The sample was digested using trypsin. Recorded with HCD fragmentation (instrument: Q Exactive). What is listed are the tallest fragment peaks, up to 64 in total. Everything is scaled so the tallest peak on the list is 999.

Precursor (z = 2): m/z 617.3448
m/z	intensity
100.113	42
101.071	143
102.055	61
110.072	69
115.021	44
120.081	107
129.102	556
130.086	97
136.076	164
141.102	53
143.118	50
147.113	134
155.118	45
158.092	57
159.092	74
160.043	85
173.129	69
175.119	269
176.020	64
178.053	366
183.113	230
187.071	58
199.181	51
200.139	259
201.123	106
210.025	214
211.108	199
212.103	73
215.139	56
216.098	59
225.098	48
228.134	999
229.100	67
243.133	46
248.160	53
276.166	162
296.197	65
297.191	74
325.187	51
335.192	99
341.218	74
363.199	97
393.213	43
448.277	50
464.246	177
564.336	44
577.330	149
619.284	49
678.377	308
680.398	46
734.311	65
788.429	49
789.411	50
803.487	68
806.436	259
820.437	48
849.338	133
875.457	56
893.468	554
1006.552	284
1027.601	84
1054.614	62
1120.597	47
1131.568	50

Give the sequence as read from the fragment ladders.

A neutral mass of 1232.675 Da follows from the precursor at m/z 617.3448 with charge 2+.

y series, read from the C-terminus, beginning at water plus a proton (19.018):
y1 175.119: +156.101 = R
y2 276.166: +101.047 = T
y3 363.199: +87.033 = S
y4 464.246: +101.047 = T
y5 577.330: +113.084 = L/I
y6 678.377: +101.047 = T
y7 806.436: +128.059 = Q
y8 893.468: +87.032 = S
y9 1006.552: +113.084 = L/I
y10 1120.597: +114.045 = N
What is left from the last y ion to MH+: 113.09 = L/I

b ladder, starting at 1.007 for a proton, read from the N-terminus:
b2 228.134: +227.127 = possibly A + R, or L/I + N, or Q + V (order not shown)
b3 341.218: +113.084 = L/I

Spectrum assigned to LNLSQTLTSTR (calc. 1232.672 Da). Caveat: nothing in these steps tells L from I.

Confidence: very high
Fragment matches:
y1 175.12
y2 276.17
y3 363.20
y4 464.25
y5 577.33
y6 678.38
y7 806.44
y8 893.47
y9 1006.55
y10 1120.60
b2 228.13
b3 341.22
y1-NH3 158.09
y7-H2O 788.43
y7-NH3 789.41
y8-H2O 875.46
b2-NH3 211.11
a2 200.14
int. LS-CO 173.13
int. LS-H2O 183.11
int. LS 201.12
int. TL 215.14
int. SQ 216.10
immonium Q 101.07